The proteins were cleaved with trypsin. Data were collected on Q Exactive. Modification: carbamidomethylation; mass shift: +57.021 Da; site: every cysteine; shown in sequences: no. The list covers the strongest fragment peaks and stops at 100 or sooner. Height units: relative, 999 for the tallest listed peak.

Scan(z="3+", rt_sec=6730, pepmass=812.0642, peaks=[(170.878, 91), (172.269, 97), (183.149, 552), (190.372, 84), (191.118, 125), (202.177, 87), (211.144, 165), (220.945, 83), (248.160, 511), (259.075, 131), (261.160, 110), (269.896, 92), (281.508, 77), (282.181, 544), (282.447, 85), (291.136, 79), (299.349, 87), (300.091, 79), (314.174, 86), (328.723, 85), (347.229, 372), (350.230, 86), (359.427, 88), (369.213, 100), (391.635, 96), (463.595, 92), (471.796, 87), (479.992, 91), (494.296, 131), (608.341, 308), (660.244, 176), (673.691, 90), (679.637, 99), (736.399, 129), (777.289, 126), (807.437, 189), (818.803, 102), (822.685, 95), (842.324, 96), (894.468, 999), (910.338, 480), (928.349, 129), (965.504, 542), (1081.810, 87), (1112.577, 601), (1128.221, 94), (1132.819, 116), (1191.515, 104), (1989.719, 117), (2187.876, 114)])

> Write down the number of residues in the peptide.
21 residues in total.

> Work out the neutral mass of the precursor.
The neutral mass is 2433.171 Da, from (m/z − 1.00728) × 3.

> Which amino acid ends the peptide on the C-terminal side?
Lysine, written K.

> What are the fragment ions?
y8 894.468, y10 1112.577, int. PI-CO 183.149, int. PIA 282.181, y9 965.504, y2 248.160, b7-H2O 910.338, y3 347.229, y5 608.341, y7 807.437, b5-H2O 660.244, int. PI 211.144, b2-H2O 259.075, y4 494.296, b7 928.349, y6 736.399, int. LF 261.160, b10-H2O 1191.515, int. SPIA 369.213

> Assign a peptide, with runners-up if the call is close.
EM[+15.9949]WNTYSPIALFASAQNFVTK 99%

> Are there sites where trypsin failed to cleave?
Zero.

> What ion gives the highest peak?
Assignment for m/z 894.468: y8, i.e. the last 8 residues (SAQNFVTK), charge 1+.

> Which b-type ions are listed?
b7.